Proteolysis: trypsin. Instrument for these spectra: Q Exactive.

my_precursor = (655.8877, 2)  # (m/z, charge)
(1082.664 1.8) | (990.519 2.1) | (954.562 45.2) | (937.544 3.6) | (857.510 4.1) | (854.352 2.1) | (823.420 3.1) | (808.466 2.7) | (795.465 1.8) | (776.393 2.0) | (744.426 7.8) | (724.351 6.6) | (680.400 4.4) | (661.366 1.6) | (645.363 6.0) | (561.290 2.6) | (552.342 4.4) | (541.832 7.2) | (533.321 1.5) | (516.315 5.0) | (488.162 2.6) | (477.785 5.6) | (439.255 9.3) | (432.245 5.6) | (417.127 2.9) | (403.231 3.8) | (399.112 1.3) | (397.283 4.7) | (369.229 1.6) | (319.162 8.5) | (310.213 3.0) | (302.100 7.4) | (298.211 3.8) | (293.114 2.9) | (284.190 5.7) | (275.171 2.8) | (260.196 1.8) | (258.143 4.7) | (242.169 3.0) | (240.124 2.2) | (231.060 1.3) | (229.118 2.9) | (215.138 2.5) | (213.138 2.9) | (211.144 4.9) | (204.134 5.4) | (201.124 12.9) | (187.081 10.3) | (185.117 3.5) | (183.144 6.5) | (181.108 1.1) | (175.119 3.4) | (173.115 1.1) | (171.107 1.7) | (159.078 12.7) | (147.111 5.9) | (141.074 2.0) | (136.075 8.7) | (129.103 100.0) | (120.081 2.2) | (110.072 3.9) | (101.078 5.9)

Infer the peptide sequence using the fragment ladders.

Precursor m/z 655.8877, charge 2+, neutral mass 1309.761 Da.

y ladder, read from the C-terminal end, beginning with water plus a proton (19.018):
y1 147.111: +128.093 = K
y2 275.171: +128.060 = Q
y3 403.231: +128.060 = Q
y4 516.315: +113.084 = L/I
y5 645.363: +129.048 = E
y6 744.426: +99.063 = V
y7 857.510: +113.084 = L/I
y8 954.562: +97.052 = P
y9 1082.664: +128.102 = K
The last y ion falls 228.10 short of MH+, which corresponds to possibly D + L/I, or E + V, or M + P, or N + N (order not shown)

b series, read from the N-terminus, beginning at a proton (1.007):
b2 229.118: +228.111 = possibly D + L/I, or E + V, or M + P (order not shown)
b? 795.465: +566.347 = an unread stretch

The steps fix {228.111}KPLVELQQK, where a mass stands for residues that they leave open. Read L as L or I.

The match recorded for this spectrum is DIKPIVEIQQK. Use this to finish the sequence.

228.111: DI, 228.111 by calculation
The peptide's calculated mass is 1309.761 Da.

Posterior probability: 99%
Ion assignments:
147.11,y1
275.17,y2
403.23,y3
516.32,y4
645.36,y5
744.43,y6
857.51,y7
954.56,y8
477.79,y8++
1082.66,y9
541.83,y9++
229.12,b2
795.47,b7
129.10,y1-H2O
258.14,y2-NH3
937.54,y8-NH3
533.32,y9-NH3++
201.12,a2
310.21,internal PIV
439.26,internal PIVE
552.34,internal PIVEI
680.40,internal PIVEIQ
Looks chimeric with: DADDAVYELDGK, charge 2, m/z 655.79; its peaks: y2 204.13, b3 302.10, y3 319.16, b4 417.13, y4 432.25, b5 488.16, y5 561.29, y6 724.35, y7 823.42